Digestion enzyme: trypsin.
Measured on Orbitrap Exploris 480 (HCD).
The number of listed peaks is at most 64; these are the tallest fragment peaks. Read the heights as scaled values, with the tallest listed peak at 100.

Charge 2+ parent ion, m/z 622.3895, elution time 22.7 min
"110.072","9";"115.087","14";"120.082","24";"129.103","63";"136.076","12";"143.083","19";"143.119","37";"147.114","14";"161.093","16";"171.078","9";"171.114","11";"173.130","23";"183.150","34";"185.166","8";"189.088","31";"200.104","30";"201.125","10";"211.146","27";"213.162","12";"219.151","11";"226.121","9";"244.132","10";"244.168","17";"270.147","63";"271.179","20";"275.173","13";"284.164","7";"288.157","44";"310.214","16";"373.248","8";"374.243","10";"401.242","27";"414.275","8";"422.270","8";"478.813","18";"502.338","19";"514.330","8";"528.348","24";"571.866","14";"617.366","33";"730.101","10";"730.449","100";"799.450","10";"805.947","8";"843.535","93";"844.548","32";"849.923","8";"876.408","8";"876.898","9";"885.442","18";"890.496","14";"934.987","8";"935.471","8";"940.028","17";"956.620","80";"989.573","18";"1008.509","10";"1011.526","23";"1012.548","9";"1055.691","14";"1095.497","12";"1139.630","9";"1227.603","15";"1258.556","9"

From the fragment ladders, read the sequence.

A precursor at m/z 622.3895 with charge 2+ means a neutral mass of 1242.764 Da.

y series read C-terminus first; origin at water plus a proton (19.018):
y1 147.114: +128.096 = K
y? 275.173: +128.059 = a gap (could be Q, or A + G, in either order)
y? 374.243: +99.070 = V
y? 502.338: +128.095 = K
y? 617.366: +115.028 = D
y? 730.449: +113.083 = L/I
y? 843.535: +113.086 = L/I
y? 956.620: +113.085 = L/I
y? 1055.691: +99.071 = V
Step from the last y ion to MH+: 188.08 = a gap (could be G + M, or S + T, in either order)

b series, N-terminal residue first, counted from a proton (1.007):
b2 189.088: +188.081 = a gap (could be G + M, or S + T, in either order)
b3 288.157: +99.069 = V
b4 401.242: +113.085 = L/I
b5 514.330: +113.088 = L/I

Together the steps give <gap 188.081>VLLLDKV<gap 128.059>K, with each open stretch written as its mass. Any L could be I.

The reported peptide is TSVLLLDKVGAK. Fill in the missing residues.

TS accounts for the 188.081 gap (calc. 188.080).
GA accounts for the 128.059 gap (calc. 128.059).
Its calculated mass is 1242.755 Da, and the precursor gives 1242.764.

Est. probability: 99%
Peak annotations: 147.114 y1 | 275.173 y3 | 374.243 y4 | 502.338 y5 | 617.366 y6 | 730.449 y7 | 843.535 y8 | 422.270 y8^2 | 956.620 y9 | 478.813 y9^2 | 1055.691 y10 | 528.348 y10^2 | 571.866 y11^2 | 189.088 b2 | 288.157 b3 | 401.242 b4 | 514.330 b5 | 129.103 y1-H2O | 201.125 y2-NH3 | 171.078 b2-H2O | 270.147 b3-H2O | 161.093 a2 | 373.248 a4 | 185.166 int VL-CO | 213.162 int VL | 244.132 int DK
Another precursor seems to contribute: AAGVPIVVAVNKIDKPDANPDRVK [z=4] - 143.083 b2 | 200.104 b3 | 799.450 y7 | 1011.526 y9 | 1139.630 y10